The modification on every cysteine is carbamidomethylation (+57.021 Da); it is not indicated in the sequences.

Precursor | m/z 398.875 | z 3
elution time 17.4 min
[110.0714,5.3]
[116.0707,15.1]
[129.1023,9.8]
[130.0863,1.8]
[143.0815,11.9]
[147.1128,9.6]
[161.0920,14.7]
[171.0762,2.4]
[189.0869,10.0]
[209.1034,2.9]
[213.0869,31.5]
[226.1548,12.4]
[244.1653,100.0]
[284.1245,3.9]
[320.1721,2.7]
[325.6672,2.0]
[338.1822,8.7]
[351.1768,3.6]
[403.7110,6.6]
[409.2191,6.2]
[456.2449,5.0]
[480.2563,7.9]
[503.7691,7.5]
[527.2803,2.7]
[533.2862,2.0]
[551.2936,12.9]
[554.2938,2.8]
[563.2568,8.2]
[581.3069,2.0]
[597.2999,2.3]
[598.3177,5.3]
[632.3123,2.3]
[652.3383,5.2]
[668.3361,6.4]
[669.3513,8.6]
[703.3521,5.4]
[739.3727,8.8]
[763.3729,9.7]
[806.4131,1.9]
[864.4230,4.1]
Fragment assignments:
147.1128  y1
244.1653  y2
456.2449  y4
527.2803  y5
598.3177  y6
669.3513  y7
806.4131  y8
403.7110  y8(2+)
503.7691  y10(2+)
554.2938  y11(2+)
189.0869  b2
597.2999  b6
668.3361  b7
739.3727  b8
129.1023  y1-H2O
130.0863  y1-NH3
226.1548  y2-H2O
171.0762  b2-H2O
325.6672  b7-H2O(2+)
161.0920  a2
143.0815  AA internal
209.1034  HA internal
213.0869  PD internal
284.1245  APD internal
320.1721  SLH-H2O internal
338.1822  SLH internal
351.1768  HAAA internal
409.2191  SLHA internal
110.0714  Imm-H
Peptide: STSLHAAAPDPK (0.99)
Formula: C51H83N15O18 | Calculated monoisotopic mass: 1193.6041 Da | Matched intensity: 80% | Bonds covered: 9 of 11 | Precursor neutral mass: 1193.603 Da | Residues whose order the peaks leave open: S3-L4, P9-D10

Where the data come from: Fragmentation: HCD. Source: synthetic peptides.